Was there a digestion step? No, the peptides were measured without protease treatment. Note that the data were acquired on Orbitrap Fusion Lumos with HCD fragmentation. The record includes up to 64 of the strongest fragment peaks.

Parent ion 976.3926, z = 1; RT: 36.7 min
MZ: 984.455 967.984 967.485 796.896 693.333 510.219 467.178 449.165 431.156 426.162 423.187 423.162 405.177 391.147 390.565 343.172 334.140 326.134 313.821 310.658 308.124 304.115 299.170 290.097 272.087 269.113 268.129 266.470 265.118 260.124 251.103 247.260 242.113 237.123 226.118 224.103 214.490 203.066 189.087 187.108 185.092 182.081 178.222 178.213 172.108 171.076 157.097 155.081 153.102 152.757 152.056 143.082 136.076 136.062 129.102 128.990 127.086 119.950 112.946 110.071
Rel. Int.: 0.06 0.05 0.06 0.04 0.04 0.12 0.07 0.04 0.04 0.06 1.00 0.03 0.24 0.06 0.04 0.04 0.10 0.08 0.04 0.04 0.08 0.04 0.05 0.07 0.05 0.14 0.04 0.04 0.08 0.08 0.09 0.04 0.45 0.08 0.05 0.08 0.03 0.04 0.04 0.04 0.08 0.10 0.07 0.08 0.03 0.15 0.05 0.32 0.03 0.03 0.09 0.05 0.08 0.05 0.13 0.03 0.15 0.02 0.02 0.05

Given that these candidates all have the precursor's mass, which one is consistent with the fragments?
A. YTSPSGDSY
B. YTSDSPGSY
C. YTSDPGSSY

It's B: YTSDSPGSY. A count of matched b and y ions gives 3 for A, 7 for B and 5 for C.

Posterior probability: 99%
Explained peaks: 136.08 [imm. Y]; 182.08 [y1]; 224.10 [internal SPG-H2O]; 237.12 [a2]; 242.11 [internal SPG]; 251.10 [y2-H2O]; 265.12 [b2]; 269.11 [y2]; 272.09 [internal SDS-H2O]; 290.10 [internal SDS]; 304.12 [internal TSD]; 308.12 [y3-H2O]; 326.13 [y3]; 391.15 [internal TSDS]; 405.18 [y4-H2O]; 423.19 [y4]; 449.17 [b4-H2O]; 467.18 [b4]; 510.22 [y5]